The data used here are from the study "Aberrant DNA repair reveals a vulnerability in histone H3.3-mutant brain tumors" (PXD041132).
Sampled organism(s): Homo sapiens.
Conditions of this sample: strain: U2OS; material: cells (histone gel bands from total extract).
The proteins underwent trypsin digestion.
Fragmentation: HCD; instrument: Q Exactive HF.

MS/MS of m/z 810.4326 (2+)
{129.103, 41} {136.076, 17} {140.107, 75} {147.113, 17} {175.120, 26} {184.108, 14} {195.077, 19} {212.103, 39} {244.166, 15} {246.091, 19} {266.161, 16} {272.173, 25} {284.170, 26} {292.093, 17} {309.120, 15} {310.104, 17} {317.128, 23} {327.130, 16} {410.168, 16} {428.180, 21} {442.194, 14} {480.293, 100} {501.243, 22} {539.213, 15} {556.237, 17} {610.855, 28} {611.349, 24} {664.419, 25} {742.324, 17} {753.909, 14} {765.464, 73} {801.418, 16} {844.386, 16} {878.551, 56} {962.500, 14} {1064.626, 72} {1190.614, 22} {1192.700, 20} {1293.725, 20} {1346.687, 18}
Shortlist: {"NPDTQWITK[Propionyl]PVHK": "strong, 90%"}
Chemical formula: C74H114N20O21
Error: +2.4 ppm
Protein match: Large ribosomal subunit protein eL15 (RPL15, P61313)
Residues: 145-157
Species: Homo sapiens
Order not shown by the fragments: N1-P2, P10-V11
Fragment ions:
y1-H2O: 129.10
y1: 147.11
a2: 184.11
b2-NH3: 195.08
b2: 212.10
y2-H2O: 266.16
y2: 284.17
b3-H2O: 309.12
b3-NH3: 310.10
b3: 327.13
b4-H2O: 410.17
b4: 428.18
int(PDTQ): 442.19
y4: 480.29
b5-NH3: 539.21
b5: 556.24
y5: 664.42
b6: 742.32
y6: 765.46
prec-H2O^2+: 801.42
y7: 878.55
y8: 1064.63
y9: 1192.70
y10: 1293.73